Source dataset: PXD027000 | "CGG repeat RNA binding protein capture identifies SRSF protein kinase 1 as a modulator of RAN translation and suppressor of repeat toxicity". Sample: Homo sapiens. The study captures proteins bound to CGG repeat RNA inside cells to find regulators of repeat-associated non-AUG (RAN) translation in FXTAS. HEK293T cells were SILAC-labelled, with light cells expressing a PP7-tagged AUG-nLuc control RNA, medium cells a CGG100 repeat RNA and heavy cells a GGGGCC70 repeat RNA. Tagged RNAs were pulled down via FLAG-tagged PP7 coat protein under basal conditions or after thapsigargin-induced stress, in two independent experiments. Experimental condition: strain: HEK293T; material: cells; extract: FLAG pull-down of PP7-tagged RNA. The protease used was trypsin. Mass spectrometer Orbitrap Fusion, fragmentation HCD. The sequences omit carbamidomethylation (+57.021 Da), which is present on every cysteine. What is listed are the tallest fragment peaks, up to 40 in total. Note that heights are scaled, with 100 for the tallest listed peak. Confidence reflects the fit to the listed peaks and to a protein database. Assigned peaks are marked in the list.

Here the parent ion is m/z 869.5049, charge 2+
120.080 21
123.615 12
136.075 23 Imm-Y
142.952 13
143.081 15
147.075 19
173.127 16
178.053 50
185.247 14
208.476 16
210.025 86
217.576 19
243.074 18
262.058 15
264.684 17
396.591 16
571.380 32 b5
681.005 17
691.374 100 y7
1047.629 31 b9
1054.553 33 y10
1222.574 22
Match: K(+4)PELVISYLPPGMASK(+4)
ID confidence: toss-up
Other candidates: -
Measured neutral mass: 1736.995 Da